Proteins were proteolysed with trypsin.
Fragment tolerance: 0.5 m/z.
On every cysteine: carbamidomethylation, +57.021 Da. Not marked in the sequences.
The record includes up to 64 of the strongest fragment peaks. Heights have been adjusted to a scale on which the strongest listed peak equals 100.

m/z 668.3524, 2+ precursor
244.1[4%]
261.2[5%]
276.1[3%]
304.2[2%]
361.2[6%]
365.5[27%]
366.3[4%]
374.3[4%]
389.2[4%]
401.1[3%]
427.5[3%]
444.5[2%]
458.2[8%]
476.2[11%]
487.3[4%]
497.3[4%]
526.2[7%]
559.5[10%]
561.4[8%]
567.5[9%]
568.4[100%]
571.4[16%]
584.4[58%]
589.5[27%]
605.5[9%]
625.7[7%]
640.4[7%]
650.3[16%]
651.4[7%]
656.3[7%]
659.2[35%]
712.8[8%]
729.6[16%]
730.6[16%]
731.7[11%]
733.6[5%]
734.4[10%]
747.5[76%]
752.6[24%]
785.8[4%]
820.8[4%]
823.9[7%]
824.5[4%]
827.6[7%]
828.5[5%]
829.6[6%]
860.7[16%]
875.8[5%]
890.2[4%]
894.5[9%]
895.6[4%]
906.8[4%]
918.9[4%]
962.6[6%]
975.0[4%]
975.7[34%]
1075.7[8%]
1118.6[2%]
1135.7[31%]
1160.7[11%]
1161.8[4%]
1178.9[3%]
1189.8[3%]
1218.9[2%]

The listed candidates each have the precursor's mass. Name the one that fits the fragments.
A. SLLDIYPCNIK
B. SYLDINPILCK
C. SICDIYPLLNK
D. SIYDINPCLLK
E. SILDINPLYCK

Candidate C.

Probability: 99%
Peak identities: y9^2+ = 568.4 | y6 = 747.5 | y5 = 584.4 | precursor-H2O^2+ = 659.2 | y8 = 975.7 | y9 = 1135.7 | b5 = 589.5 | b6 = 752.6 | b5-H2O = 571.4 | y6-NH3 = 730.6 | y7 = 860.7 | b4 = 476.2 | y9-H2O^2+ = 559.5 | b6-H2O = 734.4 | y5-NH3 = 567.5 | b9 = 1075.7 | b4-H2O = 458.2 | a5 = 561.4 | b8 = 962.6 | b3 = 361.2 | y2 = 261.2 | y3 = 374.3 | y4 = 487.3 | b10 = 1189.8 | y9-NH3 = 1118.6